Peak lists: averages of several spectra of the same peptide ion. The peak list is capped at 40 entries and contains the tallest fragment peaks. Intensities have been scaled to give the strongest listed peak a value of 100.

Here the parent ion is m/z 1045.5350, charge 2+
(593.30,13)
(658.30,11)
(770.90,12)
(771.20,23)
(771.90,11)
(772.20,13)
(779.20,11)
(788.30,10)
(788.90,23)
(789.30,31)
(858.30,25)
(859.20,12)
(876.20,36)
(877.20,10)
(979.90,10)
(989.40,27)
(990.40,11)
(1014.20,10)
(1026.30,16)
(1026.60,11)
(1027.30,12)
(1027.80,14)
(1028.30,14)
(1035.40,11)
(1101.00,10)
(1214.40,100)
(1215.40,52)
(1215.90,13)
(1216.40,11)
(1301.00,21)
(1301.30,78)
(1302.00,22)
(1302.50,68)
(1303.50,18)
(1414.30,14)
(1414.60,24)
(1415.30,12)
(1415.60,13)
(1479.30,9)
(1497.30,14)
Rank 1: MSELSQLSPQPLWDIFAK [90%]
Formula: C96H148N22O28S | Calculated monoisotopic mass: 2089.0554 Da | Explained intensity: 53% | From protein: Cytosol non-specific dipeptidase (pepD, P15288) | Protein positions: 1-18 | Protein's organism: Escherichia coli | Order taken from the database: S2-Q6, P9-Q10, P11-L12, D14-K18
Assigned peaks:
(593.30,13) y5
(658.30,11) ?
(770.90,12) ?
(771.20,23) b7-H2O
(771.90,11) ?
(772.20,13) ?
(779.20,11) y6
(788.30,10) ?
(788.90,23) ?
(789.30,31) b7
(858.30,25) b8-H2O
(859.20,12) ?
(876.20,36) b8
(877.20,10) b8 isotope
(979.90,10) y17^2
(989.40,27) y8
(990.40,11) y8 isotope
(1014.20,10) ?
(1026.30,16) ?
(1026.60,11) ?
(1027.30,12) ?
(1027.80,14) ?
(1028.30,14) ?
(1035.40,11) ?
(1101.00,10) ?
(1214.40,100) y10
(1215.40,52) y10 isotope
(1215.90,13) ?
(1216.40,11) ?
(1301.00,21) ?
(1301.30,78) y11
(1302.00,22) ?
(1302.50,68) ?
(1303.50,18) ?
(1414.30,14) ?
(1414.60,24) y12
(1415.30,12) ?
(1415.60,13) ?
(1479.30,9) ?
(1497.30,14) ?

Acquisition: Derived from Escherichia coli. MS2 fragmentation method: CID. Fragment tolerance: 0.5 m/z.